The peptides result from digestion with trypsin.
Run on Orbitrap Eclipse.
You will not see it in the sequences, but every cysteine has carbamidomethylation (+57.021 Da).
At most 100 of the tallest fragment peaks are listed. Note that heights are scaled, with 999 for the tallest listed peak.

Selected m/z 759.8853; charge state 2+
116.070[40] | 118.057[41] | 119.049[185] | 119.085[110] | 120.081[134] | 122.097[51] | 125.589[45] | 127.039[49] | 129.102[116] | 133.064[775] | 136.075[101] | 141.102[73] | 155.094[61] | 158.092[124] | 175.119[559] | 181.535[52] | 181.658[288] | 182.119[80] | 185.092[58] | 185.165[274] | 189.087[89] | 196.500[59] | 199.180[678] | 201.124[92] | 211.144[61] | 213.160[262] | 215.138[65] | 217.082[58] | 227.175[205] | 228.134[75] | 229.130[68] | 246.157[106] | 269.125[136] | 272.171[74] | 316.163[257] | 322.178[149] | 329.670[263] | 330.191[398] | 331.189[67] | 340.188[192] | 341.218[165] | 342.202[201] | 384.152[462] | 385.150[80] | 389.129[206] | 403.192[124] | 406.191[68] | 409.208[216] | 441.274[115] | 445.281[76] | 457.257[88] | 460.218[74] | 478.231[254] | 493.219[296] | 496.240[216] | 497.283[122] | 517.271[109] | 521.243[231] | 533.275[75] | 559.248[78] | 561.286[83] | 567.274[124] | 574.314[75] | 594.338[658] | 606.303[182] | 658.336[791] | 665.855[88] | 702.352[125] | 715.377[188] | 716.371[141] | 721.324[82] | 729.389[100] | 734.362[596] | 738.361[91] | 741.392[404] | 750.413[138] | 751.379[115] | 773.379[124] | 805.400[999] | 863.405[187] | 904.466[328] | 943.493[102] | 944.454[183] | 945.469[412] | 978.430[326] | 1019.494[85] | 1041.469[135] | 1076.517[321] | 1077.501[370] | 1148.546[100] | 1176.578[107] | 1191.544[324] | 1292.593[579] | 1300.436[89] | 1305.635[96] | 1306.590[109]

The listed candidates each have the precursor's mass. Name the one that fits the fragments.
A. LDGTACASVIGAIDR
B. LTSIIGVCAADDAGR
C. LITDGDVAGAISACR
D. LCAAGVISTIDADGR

C. b and y ions with a match: 1 for A, 2 for B, 12 for C and 1 for D.

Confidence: confident
Ion assignments: 175.119 (y1); 406.191 (y3); 493.219 (y4); 606.303 (y5); 734.362 (y7); 805.400 (y8); 904.466 (y9); 1019.494 (y10); 1076.517 (y11); 1191.544 (y12); 1292.593 (y13); 227.175 (b2); 158.092 (y1-NH3); 199.180 (a2); 228.134 (internal VAG); 389.129 (internal TDGD)